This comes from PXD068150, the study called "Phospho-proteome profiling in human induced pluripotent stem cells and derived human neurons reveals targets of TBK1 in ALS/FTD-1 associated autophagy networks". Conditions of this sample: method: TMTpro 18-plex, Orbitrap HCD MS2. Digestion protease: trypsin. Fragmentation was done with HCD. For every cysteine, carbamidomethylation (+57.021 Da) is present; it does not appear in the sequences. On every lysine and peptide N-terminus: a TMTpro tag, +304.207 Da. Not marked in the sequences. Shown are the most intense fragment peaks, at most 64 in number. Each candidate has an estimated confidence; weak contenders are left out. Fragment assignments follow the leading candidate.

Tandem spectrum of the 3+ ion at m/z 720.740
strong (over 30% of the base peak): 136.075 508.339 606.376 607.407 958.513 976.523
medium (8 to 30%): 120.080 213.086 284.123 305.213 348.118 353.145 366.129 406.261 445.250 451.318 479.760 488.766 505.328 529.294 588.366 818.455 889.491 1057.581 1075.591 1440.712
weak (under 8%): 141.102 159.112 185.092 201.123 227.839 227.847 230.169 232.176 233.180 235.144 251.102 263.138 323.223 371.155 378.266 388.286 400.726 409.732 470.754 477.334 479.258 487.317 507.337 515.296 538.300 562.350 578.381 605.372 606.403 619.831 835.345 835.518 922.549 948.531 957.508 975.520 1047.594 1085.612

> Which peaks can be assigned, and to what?
imm(Y) 136.075, internal-PD-CO 185.092, internal-VT 201.123, internal-PD 213.086, internal-VY-CO 235.144, internal-YS 251.102, internal-VY 263.138, internal-PDA 284.123, cleaved tag 305.213, internal-YSD-H2O 348.118, internal-YSD 366.129, internal-PDAS 371.155, a1 378.266, b1 406.261, y1 451.318, a2 477.334, b2-H2O 487.317, b2 505.328, y2 508.339, a3 578.381, b3-H2O 588.366, b3 606.376, y3 607.407, b5 818.455, y5 835.518, b6 889.491, y6 922.549, a7 948.531, b7-H2O 958.513, b7 976.523, a8 1047.594, b8-H2O 1057.581, b8 1075.591, y7 1085.612, b11 1440.712

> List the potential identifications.
* TVTPDASVYSDIVGK	confident, 99%

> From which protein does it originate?
TBC1 domain family member 24 (TBC1D24, Q9ULP9), residues 66 to 80.

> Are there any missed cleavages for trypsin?
Zero missed sites.

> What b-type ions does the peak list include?
b1, b2, b3, b5, b6, b7, b8 and b11.